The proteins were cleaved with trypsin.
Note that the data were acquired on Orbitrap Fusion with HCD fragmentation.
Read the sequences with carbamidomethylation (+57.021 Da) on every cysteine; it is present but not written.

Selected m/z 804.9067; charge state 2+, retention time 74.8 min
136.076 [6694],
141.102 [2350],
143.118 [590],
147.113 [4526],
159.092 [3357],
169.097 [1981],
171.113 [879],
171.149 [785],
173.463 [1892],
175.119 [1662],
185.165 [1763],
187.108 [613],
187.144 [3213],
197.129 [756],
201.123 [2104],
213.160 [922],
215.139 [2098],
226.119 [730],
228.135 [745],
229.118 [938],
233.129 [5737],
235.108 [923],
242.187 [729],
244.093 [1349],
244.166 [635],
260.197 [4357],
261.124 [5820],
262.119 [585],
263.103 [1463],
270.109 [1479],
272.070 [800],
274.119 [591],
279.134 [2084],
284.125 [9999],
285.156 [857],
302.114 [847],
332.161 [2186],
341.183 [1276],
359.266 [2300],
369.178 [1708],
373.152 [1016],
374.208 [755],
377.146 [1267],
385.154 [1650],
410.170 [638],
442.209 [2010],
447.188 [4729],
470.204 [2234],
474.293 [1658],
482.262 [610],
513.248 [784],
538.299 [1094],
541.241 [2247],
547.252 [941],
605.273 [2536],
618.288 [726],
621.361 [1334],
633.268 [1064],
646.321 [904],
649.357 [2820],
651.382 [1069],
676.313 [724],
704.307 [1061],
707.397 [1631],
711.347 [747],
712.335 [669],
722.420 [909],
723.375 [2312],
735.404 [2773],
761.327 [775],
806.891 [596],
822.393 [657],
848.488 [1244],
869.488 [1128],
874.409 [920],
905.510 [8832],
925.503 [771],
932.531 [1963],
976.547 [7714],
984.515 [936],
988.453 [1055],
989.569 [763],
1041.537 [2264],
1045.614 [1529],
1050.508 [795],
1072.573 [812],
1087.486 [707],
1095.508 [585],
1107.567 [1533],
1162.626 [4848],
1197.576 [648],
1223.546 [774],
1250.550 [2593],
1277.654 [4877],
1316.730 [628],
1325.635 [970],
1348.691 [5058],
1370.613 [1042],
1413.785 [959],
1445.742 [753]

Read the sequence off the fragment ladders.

Given a precursor m/z of 804.9067 and a charge of 2+, the neutral mass equals 1607.799 Da.

y series, reading in from the C-terminus, initial value water plus a proton (19.018):
y1 147.113: +128.095 = K
y2 260.197: +113.084 = L/I
y3 359.266: +99.069 = V
y4 474.293: +115.027 = D
y5 621.361: +147.068 = F
y6 735.404: +114.043 = N
y7 848.488: +113.084 = L/I
y8 905.510: +57.022 = G
y9 976.547: +71.037 = A
y10 1162.626: +186.079 = W
y11 1277.654: +115.028 = D
y12 1348.691: +71.037 = A
y13 1445.742: +97.051 = P
Remaining mass between the last y ion and MH+: 163.06 = Y

b ladder as read from the N-terminus, with a proton (1.007) as the base:
b2 261.124: +260.117 = a mass that would fit L/I + M(+15.99), or P + Y
b3 332.161: +71.037 = A
b4 447.188: +115.027 = D
b5 633.268: +186.080 = W
b6 704.307: +71.039 = A
b7 761.327: +57.020 = G
b8 874.409: +113.082 = L/I
b9 988.453: +114.044 = N
b11 1250.550: +262.097 = a mass that would fit D + F, or M + M
The last b ion falls 340.25 short of MH+ minus water, which corresponds to a gap that this step does not resolve

YPADWAGLNFDVLK, calculated mass 1607.798 Da, is the peptide that was matched. The ladders do not distinguish L from I.

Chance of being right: 99%
Peaks accounted for:
  284.125 internal PAD
  905.510 y8
  976.547 y9
  136.076 immonium Y
  261.124 b2
  233.129 a2
  1348.691 y12
  1277.654 y11
  1162.626 y10
  447.188 b4
  147.113 y1
  260.197 y2
  159.092 immonium W
  735.404 y6
  1250.550 b11
  605.273 a5
  141.102 internal PA-CO
  723.375 y13²⁺
  359.266 y3
  541.241 internal PADWA
  470.204 internal PADW
  332.161 b3
  169.097 internal PA
  185.165 internal VL-CO
  474.293 y4
  263.103 internal FD
  621.361 y5
  377.146 internal NFD
  848.488 y7
  633.268 b5
  704.307 b6
  988.453 b9
  373.152 internal ADW
  235.108 internal FD-CO
  213.160 internal VL
  874.409 b8
  171.113 internal GL
  285.156 internal GLN
  302.114 internal DW
  761.327 b7
  1445.742 y13
  228.135 internal LN
  242.187 y2-H2O
  676.313 a6
  274.119 internal DW-CO
  143.118 internal GL-CO
  262.119 internal NF